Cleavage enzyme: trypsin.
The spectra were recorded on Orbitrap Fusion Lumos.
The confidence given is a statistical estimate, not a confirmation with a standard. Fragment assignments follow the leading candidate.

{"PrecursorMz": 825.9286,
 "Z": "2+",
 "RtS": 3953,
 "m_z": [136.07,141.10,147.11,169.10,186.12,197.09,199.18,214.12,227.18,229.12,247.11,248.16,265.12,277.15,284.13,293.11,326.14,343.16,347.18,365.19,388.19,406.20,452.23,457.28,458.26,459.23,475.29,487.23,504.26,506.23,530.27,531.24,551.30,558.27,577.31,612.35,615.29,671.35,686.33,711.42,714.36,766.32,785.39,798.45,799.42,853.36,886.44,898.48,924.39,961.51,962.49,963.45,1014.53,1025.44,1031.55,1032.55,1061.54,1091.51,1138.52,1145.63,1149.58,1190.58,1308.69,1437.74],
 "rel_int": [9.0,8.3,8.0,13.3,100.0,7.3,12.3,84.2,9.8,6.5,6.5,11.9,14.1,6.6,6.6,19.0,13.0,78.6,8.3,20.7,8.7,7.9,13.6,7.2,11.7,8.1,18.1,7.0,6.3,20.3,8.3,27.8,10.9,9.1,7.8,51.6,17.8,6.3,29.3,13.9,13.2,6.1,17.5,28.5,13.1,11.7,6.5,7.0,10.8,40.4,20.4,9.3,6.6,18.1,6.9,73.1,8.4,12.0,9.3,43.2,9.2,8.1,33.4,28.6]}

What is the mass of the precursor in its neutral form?
1649.843 Da, the result of (m/z minus 1.00728) times 2.

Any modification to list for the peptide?
No reportable modification.

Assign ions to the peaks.
147.11 y1, 186.12 a2, 197.09 b2-NH3, 214.12 b2, 229.12 VE internal, 248.16 y2, 265.12 EY-CO internal, 277.15 YL internal, 293.11 EY internal, 326.14 b3-NH3, 343.16 b3, 365.19 VHQ internal, 388.19 EYL-H2O internal, 406.20 EYL internal, 452.23 SVHQ internal, 457.28 y4-H2O, 458.26 y4-NH3, 475.29 y4, 487.23 YSVH internal, 506.23 b4, 612.35 y5, 711.42 y6, 798.45 y7, 961.51 y8, 1014.53 y9-H2O, 1032.55 y9, 1145.63 y10, 1308.69 y11, 1437.74 y12

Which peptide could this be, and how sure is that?
* NVEYLAYSVHQVTK - 99%
Apparently also in the isolation window: IIASQLTASGC(+57.02)EC(+57.02)IK, charge 2, m/z 825.91; its peaks: 227.18 b2, 766.32 y6, 853.36 y7, 924.39 y8, 1025.44 y9, 1138.52 y10